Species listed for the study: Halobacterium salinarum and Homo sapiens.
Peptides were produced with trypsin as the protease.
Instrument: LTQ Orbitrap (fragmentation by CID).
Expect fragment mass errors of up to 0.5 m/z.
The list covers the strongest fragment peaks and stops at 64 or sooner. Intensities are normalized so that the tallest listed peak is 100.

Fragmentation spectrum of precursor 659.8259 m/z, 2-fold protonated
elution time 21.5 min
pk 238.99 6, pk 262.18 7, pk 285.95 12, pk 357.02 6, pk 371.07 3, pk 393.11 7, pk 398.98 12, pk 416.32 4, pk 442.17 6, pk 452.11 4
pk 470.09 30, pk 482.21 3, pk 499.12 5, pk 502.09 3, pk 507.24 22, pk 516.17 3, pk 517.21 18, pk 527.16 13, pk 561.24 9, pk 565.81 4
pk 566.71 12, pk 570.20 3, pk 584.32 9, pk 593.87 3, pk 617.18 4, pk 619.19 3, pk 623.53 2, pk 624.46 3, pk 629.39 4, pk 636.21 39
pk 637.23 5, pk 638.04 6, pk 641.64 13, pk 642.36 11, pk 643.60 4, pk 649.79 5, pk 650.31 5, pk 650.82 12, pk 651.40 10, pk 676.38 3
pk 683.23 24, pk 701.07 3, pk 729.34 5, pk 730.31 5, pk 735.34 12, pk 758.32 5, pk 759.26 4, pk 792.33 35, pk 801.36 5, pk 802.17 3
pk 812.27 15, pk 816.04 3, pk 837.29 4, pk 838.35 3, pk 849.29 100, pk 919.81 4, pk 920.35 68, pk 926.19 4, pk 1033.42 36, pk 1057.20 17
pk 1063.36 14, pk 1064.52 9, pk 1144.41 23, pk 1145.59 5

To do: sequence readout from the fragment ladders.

With a charge of 2+, the precursor at m/z 659.8259 amounts to 1317.637 Da as a neutral molecule.

y ions in order from the C-terminus, measured from water plus a proton (19.018):
y2 262.18: +243.16 = possibly D + K/Q, or E + N, or G + W, or R + S
y3 393.11: +130.93 = M
y4 507.24: +114.13 = N
y5 636.21: +128.97 = E
y6 735.34: +99.13 = V
y7 792.33: +56.99 = G
y8 849.29: +56.96 = G
y9 920.35: +71.06 = A
y10 1033.42: +113.07 = L/I
Going from the last y ion to the whole peptide (MH+): 285.22 = possibly E + R, or V + W

The b-ion series, read from the N-terminus, with a start of 1.007 (one proton):
b(n) 285.95: +284.94 = possibly E + R, or V + W
b(n) 398.98: +113.03 = L/I
b(n) 470.09: +71.11 = A
b(n) 527.16: +57.07 = G
b(n) 584.32: +57.16 = G
b(n) 683.23: +98.91 = V
b(n) 812.27: +129.04 = E
b(n) 926.19: +113.92 = N
b(n) 1057.20: +131.01 = M
b(n) 1144.41: +87.21 = S
Delta mass, final b ion to full peptide (MH+ minus water): 156.22 = R

From these steps alone: (284.94 Da)LAGGVENMSR. Read L as L or I.

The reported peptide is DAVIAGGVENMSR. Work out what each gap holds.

Gap 284.94 -> DAV (285.132)
Its calculated mass is 1317.635 Da, and the precursor gives 1317.637.

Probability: 0.99
Peak identities:
- y2, 262.18
- y3, 393.11
- y4, 507.24
- y5, 636.21
- y6, 735.34
- y7, 792.33
- y8, 849.29
- y9, 920.35
- y10, 1033.42
- y10++, 517.21
- y11++, 566.71
- b3, 285.95
- b4, 398.98
- b5, 470.09
- b6, 527.16
- b7, 584.32
- b8, 683.23
- b9, 812.27
- b10, 926.19
- b11, 1057.20
- b12, 1144.41
- y5-NH3, 619.19
- b5-H2O, 452.11
- a4, 371.07
- a5, 442.17
- prec-H2O++, 650.82
- y5 iso1, 637.23
- b12 iso1, 1145.59